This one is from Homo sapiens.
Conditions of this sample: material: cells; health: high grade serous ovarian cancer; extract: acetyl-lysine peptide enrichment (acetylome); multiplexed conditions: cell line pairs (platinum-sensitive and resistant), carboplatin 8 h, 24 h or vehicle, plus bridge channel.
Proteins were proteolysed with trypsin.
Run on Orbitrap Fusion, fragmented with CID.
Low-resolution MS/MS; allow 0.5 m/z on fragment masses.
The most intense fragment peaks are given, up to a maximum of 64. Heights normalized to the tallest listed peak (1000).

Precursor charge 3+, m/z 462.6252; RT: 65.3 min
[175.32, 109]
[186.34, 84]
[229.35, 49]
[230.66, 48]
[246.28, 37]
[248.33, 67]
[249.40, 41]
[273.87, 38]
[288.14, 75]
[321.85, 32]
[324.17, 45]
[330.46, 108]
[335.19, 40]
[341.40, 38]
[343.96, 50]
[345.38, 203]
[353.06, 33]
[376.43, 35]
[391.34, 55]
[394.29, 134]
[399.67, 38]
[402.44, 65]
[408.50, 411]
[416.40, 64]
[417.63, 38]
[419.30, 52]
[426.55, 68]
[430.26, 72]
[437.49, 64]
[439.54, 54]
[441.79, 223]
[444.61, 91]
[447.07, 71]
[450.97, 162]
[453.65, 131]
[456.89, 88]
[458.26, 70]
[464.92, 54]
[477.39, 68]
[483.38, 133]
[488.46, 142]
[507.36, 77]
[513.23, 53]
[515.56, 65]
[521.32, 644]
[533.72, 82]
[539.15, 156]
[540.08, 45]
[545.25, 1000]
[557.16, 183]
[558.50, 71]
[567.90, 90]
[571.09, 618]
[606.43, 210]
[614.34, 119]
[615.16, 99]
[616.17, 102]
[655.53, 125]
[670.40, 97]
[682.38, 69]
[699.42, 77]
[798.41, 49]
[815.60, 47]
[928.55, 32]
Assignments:
175.32	y1+ +R
246.28	y2+ +A
345.38	y3+ +V
699.42	y6+ +QLI
815.60	b5+
408.50	b5++
928.55	b6+ +L
464.92	b6++
521.32	b7++ +I
571.09	b8++ +V
606.43	b9++ +A
670.40	b4-NH3+
456.89	prec-H2O+++
Interpretation: [+229.1629]-RGMIQLIVAR
P(correct): 0.99
Mods: a TMT 6/10/11-plex tag on the N-terminus
Chemical formula: C58[13C]4H113N18[15N]O14S
Mass error: -0.1 ppm
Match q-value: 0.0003
From protein: Partitioning defective 3 homolog (PARD3, Q8TEW0)
Species: Homo sapiens
Neutral mass: 1384.854 Da
Order not fixed by the main ion series: R1-I4